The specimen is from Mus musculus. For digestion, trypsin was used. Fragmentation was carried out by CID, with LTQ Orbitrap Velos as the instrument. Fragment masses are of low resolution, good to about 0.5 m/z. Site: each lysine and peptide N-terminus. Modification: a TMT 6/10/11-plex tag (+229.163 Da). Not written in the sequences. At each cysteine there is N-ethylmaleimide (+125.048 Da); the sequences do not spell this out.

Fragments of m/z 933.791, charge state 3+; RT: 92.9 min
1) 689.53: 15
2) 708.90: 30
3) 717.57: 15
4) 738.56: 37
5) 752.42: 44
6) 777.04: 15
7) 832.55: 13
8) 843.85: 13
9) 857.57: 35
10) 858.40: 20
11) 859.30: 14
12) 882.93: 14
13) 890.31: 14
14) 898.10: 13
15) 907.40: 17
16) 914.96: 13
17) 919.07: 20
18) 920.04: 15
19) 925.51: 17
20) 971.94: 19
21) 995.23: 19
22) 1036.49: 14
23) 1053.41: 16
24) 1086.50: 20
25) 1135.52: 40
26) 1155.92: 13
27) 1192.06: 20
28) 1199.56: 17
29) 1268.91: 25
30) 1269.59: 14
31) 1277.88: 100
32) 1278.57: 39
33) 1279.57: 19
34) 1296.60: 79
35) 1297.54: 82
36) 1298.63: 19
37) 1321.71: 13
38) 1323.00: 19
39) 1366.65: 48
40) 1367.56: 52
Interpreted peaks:
y8	858.40
y9 +C	1086.50
y10 +I	1199.56
y11 +P	1296.60
y12^2 +H	717.57
b8	1036.49
b12	1366.65
b13^2 +H	752.42
b15^2 +PI	857.57
b16^2 +C	971.94
b19^2 +PVM	1135.52
b20^2 +L	1192.06
b22^2 +GD	1277.88
y11-H2O	1278.57
Proposed sequence: MEAAGFTVSGADHPICPVMLGDAR - highly likely, 90%
PTMs: only the fixed ones
Elemental formula: C118[13C]4H192N31[15N]O37S3
Calculated mass: 2798.3393 Da
Backbone bonds with an ion: 9 of 23
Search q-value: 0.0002
Protein: 2-amino-3-ketobutyrate coenzyme A ligase, mitochondrial (Gcat, O88986)
Precursor neutral mass: 2798.351 Da
Order not shown by the fragments: M1-V8, S9-D12, P17-M19, G21-D22, A23-R24